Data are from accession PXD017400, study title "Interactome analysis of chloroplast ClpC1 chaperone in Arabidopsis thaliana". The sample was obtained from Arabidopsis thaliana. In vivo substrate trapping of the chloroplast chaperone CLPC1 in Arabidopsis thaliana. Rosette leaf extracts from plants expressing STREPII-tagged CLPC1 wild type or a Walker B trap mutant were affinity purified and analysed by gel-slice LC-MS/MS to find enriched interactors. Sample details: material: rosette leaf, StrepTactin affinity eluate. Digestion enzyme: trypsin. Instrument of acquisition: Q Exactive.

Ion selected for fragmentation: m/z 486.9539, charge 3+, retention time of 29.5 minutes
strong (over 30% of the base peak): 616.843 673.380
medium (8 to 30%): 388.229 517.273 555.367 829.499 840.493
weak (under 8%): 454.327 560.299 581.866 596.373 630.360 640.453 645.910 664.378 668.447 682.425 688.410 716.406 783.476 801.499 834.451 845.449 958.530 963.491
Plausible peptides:
1) ILLREGFIENVR | 99%
Theoretical neutral mass: 1457.8354 Da | Precursor error: +3.0 ppm | Explained intensity: 81% | Backbone bonds with an ion: 9 of 11 | Source protein: Small ribosomal subunit protein uS8c (rps8, P56801) | Precursor neutral mass: 1457.840 Da | Residues the ladder does not order: N10-R12
Fragment matches: y_3 at 388.229, y_4 at 517.273, y_9(2+) at 560.299, y_10(2+) at 616.843, y_5 at 630.360, y_11-H2O(2+) at 664.378, y_11(2+) at 673.380, b_6 at 682.425, a_7 at 801.499, b_7 at 829.499, y_7 at 834.451, y_8 at 963.491